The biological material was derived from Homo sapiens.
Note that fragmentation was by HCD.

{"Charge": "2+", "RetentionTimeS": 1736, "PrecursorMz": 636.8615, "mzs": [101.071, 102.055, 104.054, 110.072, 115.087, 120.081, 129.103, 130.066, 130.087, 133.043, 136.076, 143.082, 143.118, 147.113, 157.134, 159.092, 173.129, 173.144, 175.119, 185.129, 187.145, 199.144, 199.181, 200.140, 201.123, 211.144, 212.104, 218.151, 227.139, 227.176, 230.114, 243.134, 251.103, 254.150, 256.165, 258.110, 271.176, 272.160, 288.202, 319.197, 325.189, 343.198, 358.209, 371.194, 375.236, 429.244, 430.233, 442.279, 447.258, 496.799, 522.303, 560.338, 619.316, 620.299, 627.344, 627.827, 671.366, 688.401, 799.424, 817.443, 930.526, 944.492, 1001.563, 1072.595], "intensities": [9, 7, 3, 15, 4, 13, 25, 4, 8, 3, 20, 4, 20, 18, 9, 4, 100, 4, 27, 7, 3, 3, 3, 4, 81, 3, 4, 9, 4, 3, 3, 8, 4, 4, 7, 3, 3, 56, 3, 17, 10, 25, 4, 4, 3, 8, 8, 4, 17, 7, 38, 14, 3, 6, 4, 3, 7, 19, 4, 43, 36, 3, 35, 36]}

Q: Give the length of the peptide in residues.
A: Its length is 12 residues.

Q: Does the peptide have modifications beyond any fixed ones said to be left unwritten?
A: No, there is none to report.

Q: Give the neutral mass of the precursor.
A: Using (m/z − 1.00728) × 2, the mass is 1271.708 Da.

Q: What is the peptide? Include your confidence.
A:
1. SLAALEQIQTAK, 99%

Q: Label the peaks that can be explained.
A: imm Q 101.071; imm E 102.055; int AA-CO 115.087; y1-H2O 129.103; y1-NH3 130.087; int AA 143.082; y1 147.113; int LA-CO 157.134; a2 173.129; int LA 185.129; y2-H2O 200.140; b2 201.123; int QT-H2O 212.104; y2 218.151; int QT 230.114; int LE 243.134; b3-H2O 254.150; int LAA 256.165; int EQ 258.110; b3 272.160; y3 319.197; b4-H2O 325.189; b4 343.198; int LEQ 371.194; y4-H2O 429.244; y4-NH3 430.233; y4 447.258; y5 560.338; y6-NH3 671.366; y6 688.401; y7-H2O 799.424; y7 817.443; y8 930.526; y9 1001.563; y10 1072.595

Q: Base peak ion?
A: The peak at m/z 173.129 is the ion a2, which here means the first 2 residues (SL), charge 1+, minus CO.